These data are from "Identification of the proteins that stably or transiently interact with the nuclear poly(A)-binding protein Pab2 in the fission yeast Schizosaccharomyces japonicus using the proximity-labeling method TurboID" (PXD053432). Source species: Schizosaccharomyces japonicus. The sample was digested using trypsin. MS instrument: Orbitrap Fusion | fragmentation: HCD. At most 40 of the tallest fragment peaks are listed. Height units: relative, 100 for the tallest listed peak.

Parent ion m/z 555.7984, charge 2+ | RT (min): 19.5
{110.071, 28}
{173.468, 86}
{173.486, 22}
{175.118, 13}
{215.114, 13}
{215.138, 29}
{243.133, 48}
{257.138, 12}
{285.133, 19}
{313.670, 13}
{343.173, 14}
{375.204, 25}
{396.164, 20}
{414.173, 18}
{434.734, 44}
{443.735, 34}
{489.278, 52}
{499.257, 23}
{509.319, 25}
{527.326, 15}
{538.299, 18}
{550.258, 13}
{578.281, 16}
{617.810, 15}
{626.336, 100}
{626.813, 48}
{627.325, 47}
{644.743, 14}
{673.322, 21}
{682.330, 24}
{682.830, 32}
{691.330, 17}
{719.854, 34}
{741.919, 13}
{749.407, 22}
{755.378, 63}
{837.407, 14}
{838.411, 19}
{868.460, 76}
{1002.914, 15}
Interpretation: LELEHSQVR
Conf.: almost certain
Modified residues: none
Error: -0.6 ppm
Explained intensity: 43%
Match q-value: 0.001
From protein: Eukaryotic translation initiation factor 3 subunit E (int6, B6K2A8)
Organism: Schizosaccharomyces japonicus
Precursor neutral mass: 1109.582 Da
Residues the ladder does not order: S6-Q7
Annotated peaks: 175.118 is y1 +R; 489.278 is y4 +SQV; 626.336 is y5 +H; 313.670 is y5++; 755.378 is y6 +E; 868.460 is y7 +L; 434.734 is y7++; 499.257 is y8++ +E; 243.133 is b2 +LE; 837.407 is b7; 215.138 is a2; 110.071 is imm(H)